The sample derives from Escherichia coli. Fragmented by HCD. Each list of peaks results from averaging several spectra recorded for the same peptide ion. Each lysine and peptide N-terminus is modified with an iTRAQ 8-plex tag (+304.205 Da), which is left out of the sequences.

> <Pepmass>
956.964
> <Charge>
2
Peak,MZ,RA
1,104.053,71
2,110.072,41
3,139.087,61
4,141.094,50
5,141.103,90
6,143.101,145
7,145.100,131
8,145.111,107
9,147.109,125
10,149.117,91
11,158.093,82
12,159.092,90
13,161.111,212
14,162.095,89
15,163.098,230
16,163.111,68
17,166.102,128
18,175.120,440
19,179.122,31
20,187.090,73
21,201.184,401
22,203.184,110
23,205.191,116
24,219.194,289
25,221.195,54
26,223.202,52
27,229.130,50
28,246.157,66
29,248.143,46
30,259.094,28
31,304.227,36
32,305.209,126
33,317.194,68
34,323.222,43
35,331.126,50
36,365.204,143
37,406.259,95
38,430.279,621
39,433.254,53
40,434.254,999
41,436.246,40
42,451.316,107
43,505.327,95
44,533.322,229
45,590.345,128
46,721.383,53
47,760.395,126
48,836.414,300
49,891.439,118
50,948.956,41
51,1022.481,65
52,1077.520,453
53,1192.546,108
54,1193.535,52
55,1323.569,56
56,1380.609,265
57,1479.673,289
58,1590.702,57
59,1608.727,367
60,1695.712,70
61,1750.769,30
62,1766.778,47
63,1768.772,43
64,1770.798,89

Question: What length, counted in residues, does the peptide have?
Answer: 14 residues.

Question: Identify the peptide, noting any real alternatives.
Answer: EVGMDWMSQDLAAR (prob. 99%)

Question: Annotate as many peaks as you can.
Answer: 104.053 imm. M, 158.093 y1-NH3, 159.092 imm. W, 175.120 y1, 229.130 y2-NH3, 246.157 y2, 305.209 tag ion, 317.194 y3, 331.126 int SQD, 406.259 a1, 430.279 y4, 434.254 b1, 505.327 a2, 533.322 b2, 590.345 b3, 721.383 b4, 760.395 y7, 836.414 b5, 891.439 y8, 1022.481 b6, 1077.520 y9, 1192.546 y10, 1193.535 y10 isotope, 1323.569 y11, 1380.609 y12, 1479.673 y13

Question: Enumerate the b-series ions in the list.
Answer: b1, b2, b3, b4, b5 and b6.

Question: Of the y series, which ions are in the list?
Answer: y1, y2, y3, y4, y7, y8, y9, y10, y11, y12 and y13.